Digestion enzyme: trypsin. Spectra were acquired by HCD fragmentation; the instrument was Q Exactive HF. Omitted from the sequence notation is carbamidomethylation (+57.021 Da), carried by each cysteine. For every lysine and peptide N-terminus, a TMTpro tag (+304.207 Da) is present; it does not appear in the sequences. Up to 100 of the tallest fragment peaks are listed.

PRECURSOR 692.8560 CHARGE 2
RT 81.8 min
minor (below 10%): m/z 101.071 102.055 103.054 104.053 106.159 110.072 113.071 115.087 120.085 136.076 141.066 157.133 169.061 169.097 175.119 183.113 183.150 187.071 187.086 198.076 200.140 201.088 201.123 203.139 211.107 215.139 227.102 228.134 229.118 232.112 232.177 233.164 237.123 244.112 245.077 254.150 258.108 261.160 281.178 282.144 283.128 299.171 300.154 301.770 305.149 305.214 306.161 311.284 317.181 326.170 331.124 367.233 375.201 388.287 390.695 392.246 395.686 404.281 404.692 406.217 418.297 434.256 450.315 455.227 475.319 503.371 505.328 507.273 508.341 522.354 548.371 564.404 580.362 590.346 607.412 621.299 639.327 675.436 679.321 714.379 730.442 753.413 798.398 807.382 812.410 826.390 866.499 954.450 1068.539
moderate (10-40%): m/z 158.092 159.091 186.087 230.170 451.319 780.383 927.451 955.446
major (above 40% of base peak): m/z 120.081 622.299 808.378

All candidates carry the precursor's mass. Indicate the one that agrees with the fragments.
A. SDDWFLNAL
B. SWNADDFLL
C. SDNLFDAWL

Pick A, SDDWFLNAL. Tally of matched b and y ions: 8 for A, 4 for B and 2 for C.

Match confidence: 0.99
Assigned peaks:
120.081  imm(F)
158.092  internal NA-CO
159.091  imm(W)
186.087  internal NA
200.140  internal LN-CO
203.139  y2
228.134  internal LN
233.164  internal FL-CO
261.160  internal FL
299.171  y3-H2O
300.154  y3-NH3
305.214  intact tag
317.181  y3
375.201  internal FLN
392.246  b1
507.273  b2
622.299  b3
780.383  a4
808.378  b4
927.451  a5
955.446  b5
1068.539  b6